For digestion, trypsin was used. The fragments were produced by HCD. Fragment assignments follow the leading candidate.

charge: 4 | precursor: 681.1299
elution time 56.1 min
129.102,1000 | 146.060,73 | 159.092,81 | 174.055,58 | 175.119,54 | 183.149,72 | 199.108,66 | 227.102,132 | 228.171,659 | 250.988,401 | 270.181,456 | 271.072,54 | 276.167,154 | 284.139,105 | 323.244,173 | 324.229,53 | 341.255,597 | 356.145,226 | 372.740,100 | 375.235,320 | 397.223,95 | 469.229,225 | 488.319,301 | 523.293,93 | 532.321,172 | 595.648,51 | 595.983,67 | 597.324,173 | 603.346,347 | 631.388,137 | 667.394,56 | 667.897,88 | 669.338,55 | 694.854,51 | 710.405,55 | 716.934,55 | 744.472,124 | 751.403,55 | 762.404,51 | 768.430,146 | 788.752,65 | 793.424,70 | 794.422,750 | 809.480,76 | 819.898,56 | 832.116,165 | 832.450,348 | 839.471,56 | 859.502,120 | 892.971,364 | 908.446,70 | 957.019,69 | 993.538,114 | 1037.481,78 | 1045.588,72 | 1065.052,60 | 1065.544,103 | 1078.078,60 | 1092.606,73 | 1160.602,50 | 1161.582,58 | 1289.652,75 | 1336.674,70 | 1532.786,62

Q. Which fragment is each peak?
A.
129.102: y1-H2O
159.092: imm. W
199.108: internal PE-CO
227.102: internal PE
228.171: b2
284.139: internal PW
323.244: b3-H2O
324.229: b3-NH3
341.255: b3
356.145: internal PEE
372.740: y6^2
397.223: internal PWL
469.229: internal IPEE
523.293: y8^2
532.321: y4
595.648: y14^3
595.983: y14^3 isotope
597.324: internal PEELK
631.388: y5
667.394: b11^2
667.897: b11^2 isotope
716.934: b12^2
744.472: y6
751.403: y12^2
794.422: y19^3
809.480: b7
832.116: y20^3
832.450: y20^3 isotope
859.502: y7
892.971: y14^2
957.019: y15^2
1045.588: y8
1078.078: y17^2
1160.602: y9
1289.652: y10

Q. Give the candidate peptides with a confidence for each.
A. VKIPEELKPWLVEDWDLVTRQK, 99%

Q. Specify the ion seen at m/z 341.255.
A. Ion b3 is the peak at m/z 341.255: the first 3 residues (VKI), charge 1+.

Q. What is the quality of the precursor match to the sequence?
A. The calculated value is m/z 681.1298, and the resulting error is +0.1 ppm.